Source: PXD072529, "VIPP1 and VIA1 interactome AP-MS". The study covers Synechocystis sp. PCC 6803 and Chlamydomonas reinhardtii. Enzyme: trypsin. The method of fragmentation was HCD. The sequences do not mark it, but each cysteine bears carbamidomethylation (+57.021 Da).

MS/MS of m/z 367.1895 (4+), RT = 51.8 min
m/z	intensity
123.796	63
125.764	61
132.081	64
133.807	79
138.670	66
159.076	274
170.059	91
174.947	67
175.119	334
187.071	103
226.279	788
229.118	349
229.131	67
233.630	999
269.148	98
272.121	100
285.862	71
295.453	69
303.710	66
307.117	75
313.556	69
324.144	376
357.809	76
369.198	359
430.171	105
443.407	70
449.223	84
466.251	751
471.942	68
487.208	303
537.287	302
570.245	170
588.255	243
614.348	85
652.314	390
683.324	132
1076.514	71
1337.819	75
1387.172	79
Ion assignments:
mz,ion
175.119,y1 +R
369.198,y3 +GH
466.251,y4 +P
233.630,y4(2+)
537.287,y5 +A
269.148,y5(2+)
652.314,y6 +D
324.144,b2 +WH
487.208,b3 +Y
588.255,b4 +T
449.223,y4-NH3
570.245,b4-H2O
683.324,b5-H2O
159.076,int DA-CO
187.071,int DA
229.118,int ID
Putative peptide: WHYTIIDAPGHR
Probability: 99%
Other candidates: n/a
Modified residues: none
Molecular formula: C68H96N20O17
Calculated mass: 1464.7262 Da
Error: +1.8 ppm
Cleavages seen: 8 of 11
Order taken from the database: W1-H2, G10-H11